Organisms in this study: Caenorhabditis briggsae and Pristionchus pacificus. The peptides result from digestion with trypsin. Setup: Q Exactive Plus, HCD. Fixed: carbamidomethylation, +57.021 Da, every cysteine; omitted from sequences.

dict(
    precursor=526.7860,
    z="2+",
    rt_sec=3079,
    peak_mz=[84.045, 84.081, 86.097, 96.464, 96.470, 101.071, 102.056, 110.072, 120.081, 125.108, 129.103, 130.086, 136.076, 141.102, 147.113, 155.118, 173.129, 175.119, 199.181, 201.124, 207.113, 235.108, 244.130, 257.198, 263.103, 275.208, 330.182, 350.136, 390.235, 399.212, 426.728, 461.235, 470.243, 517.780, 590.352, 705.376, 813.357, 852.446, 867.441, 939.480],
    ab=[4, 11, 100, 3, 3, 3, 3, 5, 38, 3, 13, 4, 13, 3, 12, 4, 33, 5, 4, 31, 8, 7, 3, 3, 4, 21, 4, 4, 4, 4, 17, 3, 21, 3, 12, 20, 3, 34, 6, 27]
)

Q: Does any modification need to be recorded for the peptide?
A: No, none.

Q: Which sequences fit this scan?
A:
#1 LSFDSIDKK	very high

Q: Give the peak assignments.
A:
- 84.08: immonium K-NH3
- 86.10: immonium L/I
- 120.08: immonium F
- 129.10: y1-H2O
- 130.09: y1-NH3
- 147.11: y1
- 173.13: a2
- 201.12: b2
- 207.11: internal SF-CO
- 235.11: internal SF
- 244.13: internal DK
- 257.20: y2-H2O
- 263.10: internal FD
- 275.21: y2
- 330.18: b3-H2O
- 350.14: internal SFD
- 390.24: y3
- 426.73: y7^2
- 461.24: y8-H2O^2
- 470.24: y8^2
- 517.78: p-H2O^2
- 590.35: y5
- 705.38: y6
- 852.45: y7
- 939.48: y8

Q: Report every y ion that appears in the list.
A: y1, y2, y3, y5, y6, y7 and y8.